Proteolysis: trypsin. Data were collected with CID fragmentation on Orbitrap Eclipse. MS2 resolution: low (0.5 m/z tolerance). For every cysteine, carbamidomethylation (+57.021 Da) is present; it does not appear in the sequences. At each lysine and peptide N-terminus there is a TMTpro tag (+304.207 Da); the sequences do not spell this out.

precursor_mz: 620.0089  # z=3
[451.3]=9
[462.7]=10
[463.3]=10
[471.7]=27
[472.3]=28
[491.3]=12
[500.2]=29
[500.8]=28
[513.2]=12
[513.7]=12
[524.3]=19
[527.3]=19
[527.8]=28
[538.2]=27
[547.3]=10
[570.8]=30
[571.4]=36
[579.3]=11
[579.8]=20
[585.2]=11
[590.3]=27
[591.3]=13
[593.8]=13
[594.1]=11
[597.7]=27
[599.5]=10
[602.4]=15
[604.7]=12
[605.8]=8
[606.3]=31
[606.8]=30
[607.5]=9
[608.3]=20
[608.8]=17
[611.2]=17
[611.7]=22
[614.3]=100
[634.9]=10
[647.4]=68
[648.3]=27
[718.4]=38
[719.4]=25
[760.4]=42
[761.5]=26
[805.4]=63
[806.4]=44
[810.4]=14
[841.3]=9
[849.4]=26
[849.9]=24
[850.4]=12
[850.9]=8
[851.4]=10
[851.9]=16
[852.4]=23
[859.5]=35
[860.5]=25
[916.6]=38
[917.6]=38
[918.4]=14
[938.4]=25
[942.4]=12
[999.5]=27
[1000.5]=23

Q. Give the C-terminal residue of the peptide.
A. R, arginine.

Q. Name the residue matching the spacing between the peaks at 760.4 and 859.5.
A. The distance between the peaks is 99.1, which fits the residue mass of valine (V), 99.1.

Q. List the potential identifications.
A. {"QVDLVGHSQGGTLSR": 0.99}

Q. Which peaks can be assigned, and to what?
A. {"471.7": "y9^2", "500.2": "y10^2", "527.3": "b7^2", "570.8": "b8^2", "590.3": "y6", "591.3": "y6 isotope", "606.3": "y12^2", "614.3": "precursor-H2O^3", "634.9": "b9^2", "647.4": "b3", "648.3": "b3 isotope", "718.4": "y7", "760.4": "b4", "761.5": "b4 isotope", "805.4": "y8", "859.5": "b5", "916.6": "b6", "942.4": "y9", "999.5": "y10"}

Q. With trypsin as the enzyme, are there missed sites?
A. No site was missed.